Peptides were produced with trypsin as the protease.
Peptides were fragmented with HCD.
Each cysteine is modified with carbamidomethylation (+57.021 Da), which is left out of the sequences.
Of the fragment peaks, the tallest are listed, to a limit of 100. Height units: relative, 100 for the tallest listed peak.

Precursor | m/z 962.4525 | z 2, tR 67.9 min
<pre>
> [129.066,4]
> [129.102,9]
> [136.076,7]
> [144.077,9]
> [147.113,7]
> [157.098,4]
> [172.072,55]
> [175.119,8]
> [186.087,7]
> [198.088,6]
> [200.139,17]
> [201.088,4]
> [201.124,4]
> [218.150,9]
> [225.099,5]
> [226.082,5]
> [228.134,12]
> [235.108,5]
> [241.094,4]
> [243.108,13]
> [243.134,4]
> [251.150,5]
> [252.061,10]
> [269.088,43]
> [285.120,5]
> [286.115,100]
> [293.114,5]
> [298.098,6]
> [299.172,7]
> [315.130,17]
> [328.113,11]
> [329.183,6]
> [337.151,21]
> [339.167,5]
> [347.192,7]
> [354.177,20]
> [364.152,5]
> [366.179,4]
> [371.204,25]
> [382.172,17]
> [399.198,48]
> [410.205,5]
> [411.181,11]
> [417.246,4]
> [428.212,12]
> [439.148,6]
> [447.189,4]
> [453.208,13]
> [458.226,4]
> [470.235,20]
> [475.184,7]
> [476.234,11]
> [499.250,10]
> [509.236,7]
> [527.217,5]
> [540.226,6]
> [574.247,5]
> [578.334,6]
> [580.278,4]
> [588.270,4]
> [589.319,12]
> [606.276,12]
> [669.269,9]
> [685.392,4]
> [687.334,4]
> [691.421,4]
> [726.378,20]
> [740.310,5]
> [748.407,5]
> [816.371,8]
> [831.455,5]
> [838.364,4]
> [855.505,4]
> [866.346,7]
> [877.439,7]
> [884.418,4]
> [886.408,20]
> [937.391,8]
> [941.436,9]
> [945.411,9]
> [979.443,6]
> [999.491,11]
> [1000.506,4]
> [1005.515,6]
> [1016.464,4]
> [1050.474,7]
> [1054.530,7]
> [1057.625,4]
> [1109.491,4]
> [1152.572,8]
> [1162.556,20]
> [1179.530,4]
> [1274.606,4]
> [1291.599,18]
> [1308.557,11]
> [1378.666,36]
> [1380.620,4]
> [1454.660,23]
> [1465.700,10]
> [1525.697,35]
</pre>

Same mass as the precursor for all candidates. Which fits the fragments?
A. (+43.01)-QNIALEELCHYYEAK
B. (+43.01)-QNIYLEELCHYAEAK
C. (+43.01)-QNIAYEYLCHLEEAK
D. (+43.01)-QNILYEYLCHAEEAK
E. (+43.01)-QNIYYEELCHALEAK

Candidate C.

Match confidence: near certain
Peak labels: 147.113 -> y1+, 218.150 -> y2+, 347.192 -> y3+, 476.234 -> y4+, 589.319 -> y5+, 726.378 -> y6+, 886.408 -> y7+, 999.491 -> y8+, 1162.556 -> y9+, 1291.599 -> y10+, 1454.660 -> y11+, 1525.697 -> y12+, 172.072 -> b1+, 286.115 -> b2+, 399.198 -> b3+, 470.235 -> b4+, 129.102 -> y1-H2O+, 200.139 -> y2-H2O+, 201.124 -> y2-NH3+, 329.183 -> y3-H2O+, 458.226 -> y4-H2O+, 269.088 -> b2-NH3+, 382.172 -> b3-NH3+, 453.208 -> b4-NH3+, 144.077 -> a1+, 371.204 -> a3+, 201.088 -> EA internal, 228.134 -> NI internal, 235.108 -> AY internal, 243.134 -> LE internal, 251.150 -> HL internal, 293.114 -> YE internal, 298.098 -> CH internal, 299.172 -> NIA internal, 364.152 -> AYE internal, 411.181 -> LCH internal, 509.236 -> HLEE internal, 527.217 -> AYEY internal, 540.226 -> CHLE internal, 574.247 -> YLCH internal, 136.076 -> imm Y